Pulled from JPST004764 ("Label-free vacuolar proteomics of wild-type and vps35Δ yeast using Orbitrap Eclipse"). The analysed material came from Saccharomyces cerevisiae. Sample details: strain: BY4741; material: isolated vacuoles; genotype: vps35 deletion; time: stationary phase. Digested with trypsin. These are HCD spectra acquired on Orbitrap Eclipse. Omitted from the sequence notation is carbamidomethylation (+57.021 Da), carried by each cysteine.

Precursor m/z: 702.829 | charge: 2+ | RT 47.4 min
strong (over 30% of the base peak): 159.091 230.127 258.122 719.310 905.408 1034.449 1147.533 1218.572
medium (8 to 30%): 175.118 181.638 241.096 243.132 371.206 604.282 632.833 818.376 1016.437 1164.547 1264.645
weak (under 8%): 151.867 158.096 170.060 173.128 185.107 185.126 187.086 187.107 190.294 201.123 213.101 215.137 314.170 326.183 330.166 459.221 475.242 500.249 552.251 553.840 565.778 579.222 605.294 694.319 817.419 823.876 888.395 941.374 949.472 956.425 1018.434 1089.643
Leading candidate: WAIESVDENWR - 99%
Mods: none
Molecular formula: C63H89N17O20
Monoisotopic mass: 1403.6470 Da
Matched intensity: 79%
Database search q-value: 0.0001
Protein match: DNA topoisomerase 1 (TOP1, P04786)
Residues: 758-768
Residues whose order the peaks leave open: N9-W10
Peak assignments: y1 = 175.118 | y3 = 475.242 | y4 = 604.282 | y5 = 719.310 | y6 = 818.376 | y7 = 905.408 | y8 = 1034.449 | y9 = 1147.533 | y10 = 1218.572 | b2 = 258.122 | b3 = 371.206 | b4 = 500.249 | y8-H2O = 1016.437 | a2 = 230.127 | p-NH3(2+) = 694.319 | internal AI = 185.126 | internal SV = 187.107 | internal IE-CO = 215.137 | internal IE = 243.132 | internal AIE = 314.170 | internal IES = 330.166 | imm W = 159.091